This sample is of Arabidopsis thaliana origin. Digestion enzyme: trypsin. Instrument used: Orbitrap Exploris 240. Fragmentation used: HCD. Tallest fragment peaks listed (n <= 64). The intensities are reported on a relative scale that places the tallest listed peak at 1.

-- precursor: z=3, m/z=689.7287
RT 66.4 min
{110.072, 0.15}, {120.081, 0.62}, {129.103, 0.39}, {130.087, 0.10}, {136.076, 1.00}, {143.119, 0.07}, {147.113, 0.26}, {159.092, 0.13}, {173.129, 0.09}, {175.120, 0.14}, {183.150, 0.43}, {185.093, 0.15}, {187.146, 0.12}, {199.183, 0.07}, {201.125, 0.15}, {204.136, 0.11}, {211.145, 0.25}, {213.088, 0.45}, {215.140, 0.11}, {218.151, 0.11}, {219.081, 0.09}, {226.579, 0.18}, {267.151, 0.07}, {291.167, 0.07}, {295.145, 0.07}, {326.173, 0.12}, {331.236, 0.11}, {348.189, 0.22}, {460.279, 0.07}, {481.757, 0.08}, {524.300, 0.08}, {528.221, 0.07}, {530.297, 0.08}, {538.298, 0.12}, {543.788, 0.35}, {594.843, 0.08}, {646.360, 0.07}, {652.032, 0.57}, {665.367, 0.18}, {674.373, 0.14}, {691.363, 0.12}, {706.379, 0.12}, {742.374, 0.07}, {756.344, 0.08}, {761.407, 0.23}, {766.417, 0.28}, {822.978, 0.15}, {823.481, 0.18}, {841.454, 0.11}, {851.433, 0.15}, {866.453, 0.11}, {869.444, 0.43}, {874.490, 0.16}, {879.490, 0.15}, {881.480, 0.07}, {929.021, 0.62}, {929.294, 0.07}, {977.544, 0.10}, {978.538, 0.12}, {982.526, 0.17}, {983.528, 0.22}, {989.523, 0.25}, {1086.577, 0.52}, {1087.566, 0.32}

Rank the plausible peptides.
IPPDNRIPATIITGFLGSGK [confident]

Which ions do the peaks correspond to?
y1 at 147.113, y2 at 204.136, y3 at 291.167, y4 at 348.189, y7 at 665.367, y8 at 766.417, y9 at 879.490, y16++ at 822.978, y18++ at 929.021, y19++ at 977.544, y19+++ at 652.032, b2 at 211.145, b10++ at 538.298, b11++ at 594.843, y1-H2O at 129.103, y1-NH3 at 130.087, a2 at 183.150, imm F at 120.081, y16++ isotope at 823.481
Likely also present: KFETLSYLPDLSDVELAK, charge 3, m/z 690.03; its peaks: y2 at 218.151, y3 at 331.236, y4 at 460.279, y6 at 674.373, b6 at 706.379, y7 at 761.407, b7 at 869.444, y8 at 874.490, b8 at 982.526, y9 at 989.523, y10 at 1086.577